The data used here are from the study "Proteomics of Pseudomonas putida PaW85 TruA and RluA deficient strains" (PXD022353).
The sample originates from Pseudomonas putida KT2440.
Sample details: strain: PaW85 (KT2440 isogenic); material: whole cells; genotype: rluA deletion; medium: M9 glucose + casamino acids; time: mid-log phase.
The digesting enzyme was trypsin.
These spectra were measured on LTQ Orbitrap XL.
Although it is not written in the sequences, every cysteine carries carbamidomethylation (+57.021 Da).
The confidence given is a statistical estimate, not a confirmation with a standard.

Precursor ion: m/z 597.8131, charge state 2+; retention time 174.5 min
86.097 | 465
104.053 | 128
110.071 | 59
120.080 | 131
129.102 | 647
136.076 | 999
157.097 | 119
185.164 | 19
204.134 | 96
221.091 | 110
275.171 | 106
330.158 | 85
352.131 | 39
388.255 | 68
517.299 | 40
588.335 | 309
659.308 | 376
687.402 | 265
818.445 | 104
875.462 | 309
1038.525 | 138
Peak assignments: 204.134 = y2 +GK, 275.171 = y3 +A, 388.255 = y4 +L, 517.299 = y5 +E, 588.335 = y6 +A, 687.402 = y7 +V, 818.445 = y8 +M, 875.462 = y9 +G, 1038.525 = y10 +Y, 157.097 = b2 +GV, 129.102 = a2, 221.091 = YG internal, 352.131 = YGM internal, 86.097 = Imm-L/I, 104.053 = Imm-M, 136.076 = Imm-Y
Best hit: GVYGMVAELAGK 0.99
Modifications: none | Chemical formula: C53H87N13O16S | Monoisotopic mass: 1193.6114 Da | Precursor error: +0.2 ppm | Backbone bonds with an ion: 9 of 11 | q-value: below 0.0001 | Protein's organism: Pseudomonas putida | Order not shown by the fragments: G1-V2, G11-K12